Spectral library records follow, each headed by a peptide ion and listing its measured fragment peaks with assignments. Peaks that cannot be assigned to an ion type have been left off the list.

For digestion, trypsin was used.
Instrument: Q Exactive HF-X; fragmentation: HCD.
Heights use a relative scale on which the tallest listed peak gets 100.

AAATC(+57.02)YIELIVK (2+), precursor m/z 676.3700
```
102.055[10] [imm E]
115.087[49] [a2]
129.102[37] [y1-H2O]
130.086[19] [y1-NH3]
133.043[15] [imm C(cam)]
136.075[40] [imm Y]
143.082[100] [b2]
147.112[45] [y1]
214.118[34] [b3]
246.181[31] [y2]
297.155[13] [b4-H2O]
315.168[13] [b4]
472.344[11] [y4]
519.287[17] [y8 2+]
596.322[11] [y10-H2O 2+]
601.391[19] [y5]
714.475[30] [y6]
877.536[43] [y7]
975.468[13] [b9-H2O]
1037.563[31] [y8]
1138.609[24] [y9]
1209.661[11] [y10]
```
Match probability: 0.99